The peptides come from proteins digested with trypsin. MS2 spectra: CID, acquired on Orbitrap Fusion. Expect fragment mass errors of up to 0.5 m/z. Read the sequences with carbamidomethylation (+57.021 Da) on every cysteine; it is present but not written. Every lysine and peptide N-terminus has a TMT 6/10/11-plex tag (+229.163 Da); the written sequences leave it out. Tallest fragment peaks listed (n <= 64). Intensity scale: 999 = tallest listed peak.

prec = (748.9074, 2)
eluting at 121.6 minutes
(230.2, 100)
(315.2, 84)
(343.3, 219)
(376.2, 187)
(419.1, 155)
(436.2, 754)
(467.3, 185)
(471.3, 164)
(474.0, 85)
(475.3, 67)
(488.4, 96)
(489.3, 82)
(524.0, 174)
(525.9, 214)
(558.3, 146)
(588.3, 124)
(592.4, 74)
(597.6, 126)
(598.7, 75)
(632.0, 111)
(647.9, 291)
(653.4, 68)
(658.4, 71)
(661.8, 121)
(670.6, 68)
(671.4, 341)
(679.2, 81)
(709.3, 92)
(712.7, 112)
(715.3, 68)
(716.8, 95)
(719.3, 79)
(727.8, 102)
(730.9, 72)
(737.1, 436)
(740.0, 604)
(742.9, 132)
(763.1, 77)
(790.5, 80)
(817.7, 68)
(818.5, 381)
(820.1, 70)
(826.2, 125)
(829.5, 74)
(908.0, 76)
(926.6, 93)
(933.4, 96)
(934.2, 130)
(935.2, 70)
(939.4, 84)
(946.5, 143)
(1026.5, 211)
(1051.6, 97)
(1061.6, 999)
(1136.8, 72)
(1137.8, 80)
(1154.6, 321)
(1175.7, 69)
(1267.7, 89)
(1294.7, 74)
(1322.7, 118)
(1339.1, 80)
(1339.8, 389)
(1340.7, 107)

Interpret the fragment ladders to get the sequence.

The precursor has m/z 748.9074 and charge 2+, which gives a neutral mass of 1495.800 Da.

The y-ion series, read from the C-terminus, with a start of 19.018 (water plus a proton):
y? 436.2: +417.2 = residues not identified by this step
y? 679.2: +243.0 = a gap that fits D + Q, or E + N, or G + W, or R + S (order open)
y? 939.4: +260.2 = a gap that fits E + M, or F + L/I, or L/I + M(+15.99), or P + Y (order open)
y? 1026.5: +87.1 = S
y? 1154.6: +128.1 = Q
MH+ exceeds the last y ion by 342.2, corresponding to L/I with the terminal +229.16

Reading from the N-terminal end, the b series starts at a proton (1.007):
b1 343.3: +342.3 = L/I with the terminal +229.16
b2 471.3: +128.0 = Q
b3 558.3: +87.0 = S
b4 671.4: +113.1 = L/I
b5 818.5: +147.1 = F
b6 946.5: +128.0 = Q
b7 1061.6: +115.1 = D
b8 1175.7: +114.1 = N
b9 1322.7: +147.0 = F
Subtracting water and the last b ion from MH+: 156.1 = R

The matched sequence, LQSLFQDNFR, has a theoretical mass of 1495.799 Da. The mass differences alone cannot distinguish L from I.

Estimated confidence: 0.99
Peaks accounted for: 315.2: a1 | 343.3: b1 | 419.1: y3-17 | 436.2: y3 | 471.3: b2 | 558.3: b3 | 653.4: b4-18 | 671.4: b4 | 679.2: y5 | 740.0: precursor-18^2 | 790.5: a5 | 818.5: b5 | 939.4: y7 | 946.5: b6 | 1026.5: y8 | 1061.6: b7 | 1154.6: y9 | 1175.7: b8 | 1294.7: a9 | 1322.7: b9